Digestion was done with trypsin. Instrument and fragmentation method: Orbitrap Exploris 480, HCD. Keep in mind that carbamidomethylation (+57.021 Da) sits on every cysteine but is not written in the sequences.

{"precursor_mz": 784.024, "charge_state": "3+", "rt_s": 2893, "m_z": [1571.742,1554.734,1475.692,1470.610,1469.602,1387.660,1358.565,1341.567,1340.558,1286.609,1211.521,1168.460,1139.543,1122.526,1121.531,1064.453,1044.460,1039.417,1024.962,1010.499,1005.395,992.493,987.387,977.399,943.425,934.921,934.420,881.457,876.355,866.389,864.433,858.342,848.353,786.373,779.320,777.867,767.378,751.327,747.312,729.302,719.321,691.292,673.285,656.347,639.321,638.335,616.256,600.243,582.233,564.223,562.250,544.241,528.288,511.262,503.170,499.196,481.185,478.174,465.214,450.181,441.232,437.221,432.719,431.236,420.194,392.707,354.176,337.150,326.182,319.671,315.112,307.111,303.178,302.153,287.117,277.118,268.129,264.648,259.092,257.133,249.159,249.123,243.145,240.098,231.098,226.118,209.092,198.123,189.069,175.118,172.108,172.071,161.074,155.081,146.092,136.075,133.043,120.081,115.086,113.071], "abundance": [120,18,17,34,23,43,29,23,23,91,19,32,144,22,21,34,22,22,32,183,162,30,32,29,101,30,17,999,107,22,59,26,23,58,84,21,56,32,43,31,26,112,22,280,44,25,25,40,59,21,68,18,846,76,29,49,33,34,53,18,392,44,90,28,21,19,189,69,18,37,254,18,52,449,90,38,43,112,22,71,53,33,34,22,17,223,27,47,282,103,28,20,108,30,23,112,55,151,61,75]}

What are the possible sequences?
GMIYPGCPSTFEEPQQPQQR (99%)

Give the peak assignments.
immonium F	120.081
immonium C(cam)	133.043
immonium Y	136.075
int PG	155.081
a2	161.074
y1	175.118
b2	189.069
int PQ-CO	198.123
int PQ	226.118
int EE-CO	231.098
int TF	249.123
int EE	259.092
y4++	264.648
int FE	277.118
b3	302.153
y2	303.178
int PGC	315.112
int PQQ	354.176
y6++	392.707
y3	431.236
y7-NH3++	432.719
a4	437.221
y7++	441.232
b4	465.214
int YPGC	478.174
int PGCPS	499.196
y4-NH3	511.262
y4	528.288
int PSTFE	562.250
int PGCPST	600.243
y5-NH3	639.321
y5	656.347
int PSTFEE	691.292
a7	751.327
y6-NH3	767.378
y13-NH3++	777.867
b7	779.320
y13++	786.373
y7-NH3	864.433
y14++	866.389
y7	881.457
y16-H2O++	934.420
y16-NH3++	934.921
y16++	943.425
y8-H2O	992.493
y8	1010.499
y17++	1024.962
b10	1064.453
y9-H2O	1121.531
y9-NH3	1122.526
y9	1139.543
b11	1211.521
y10	1286.609
b12	1340.558
b12 iso1	1341.567
y11	1387.660
b13	1469.602
b13 iso1	1470.610
y13	1571.742

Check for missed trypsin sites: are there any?
Count: 0.

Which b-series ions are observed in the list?
b2, b3, b4, b7, b10, b11, b12 and b13.

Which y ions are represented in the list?
y1, y2, y3, y4, y5, y6, y7, y8, y9, y10, y11, y13, y14, y16 and y17.

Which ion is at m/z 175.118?
The signal at m/z 175.118 corresponds to y1, namely the last residue (R), charge 1+.